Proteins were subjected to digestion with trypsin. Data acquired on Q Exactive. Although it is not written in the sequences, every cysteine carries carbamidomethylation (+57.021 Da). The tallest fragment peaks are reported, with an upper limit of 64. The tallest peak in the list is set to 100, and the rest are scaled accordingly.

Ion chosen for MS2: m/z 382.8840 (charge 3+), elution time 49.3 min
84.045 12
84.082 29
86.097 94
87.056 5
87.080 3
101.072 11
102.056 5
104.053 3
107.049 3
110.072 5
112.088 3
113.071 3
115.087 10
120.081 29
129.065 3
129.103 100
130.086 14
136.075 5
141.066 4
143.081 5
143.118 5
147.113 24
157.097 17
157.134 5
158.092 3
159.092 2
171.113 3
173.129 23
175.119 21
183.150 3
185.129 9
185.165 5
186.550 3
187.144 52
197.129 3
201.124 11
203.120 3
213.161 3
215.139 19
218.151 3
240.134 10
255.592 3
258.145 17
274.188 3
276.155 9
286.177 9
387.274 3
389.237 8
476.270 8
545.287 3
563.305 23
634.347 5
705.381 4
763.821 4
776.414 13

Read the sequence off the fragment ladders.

Precursor: m/z 382.8840; charge: 3+; neutral mass: 1145.630 Da.

Take water plus a proton (19.018) as the start and read the y series from the C-terminus:
y1 147.113: +128.095 = K
y2 276.155: +129.042 = E
y3 389.237: +113.082 = L/I
y4 476.270: +87.033 = S
y5 563.305: +87.035 = S
y6 634.347: +71.042 = A
y7 705.381: +71.034 = A
y8 776.414: +71.033 = A
Gap between the last y ion and the whole peptide (MH+): 370.22 = an unassigned stretch

Reading from the N-terminal end, the b series starts at a proton (1.007):
b(n) 157.097: +156.090 = tentatively R, or G + V, order unknown
b(n) 258.145: +101.048 = T

Across the two ladders, b 258.145 to the complement of y 776.414: 113.09 = L/I

Reading, N- to C-terminus: [gap 156.090]TLAAASSLEK (unresolved stretches are given as masses). Read L as L or I.

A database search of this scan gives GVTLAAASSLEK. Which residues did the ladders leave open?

GV weighs 156.090, for the gap of 156.090.
Total: 1145.629 Da calculated, 1145.630 Da from the precursor.

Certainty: 99%
Fragment ions:
129.103 → a2
86.097 → Imm-L/I
187.144 → internal-TL-CO
84.082 → Imm-K-NH3
147.113 → y1
173.129 → internal-VT-CO
563.305 → y5
215.139 → internal-TL
258.145 → b3
157.097 → b2
130.086 → y1-NH3
776.414 → y8
84.045 → Imm-E-H2O
201.124 → internal-VT
240.134 → b3-H2O
115.087 → internal-AA-CO
185.129 → internal-LA
276.155 → y2
286.177 → internal-TLA
476.270 → y4
389.237 → y3
157.134 → internal-LA-CO
634.347 → y6
143.081 → internal-AA
102.056 → Imm-E
705.381 → y7
545.287 → y5-H2O
197.129 → internal-TL-H2O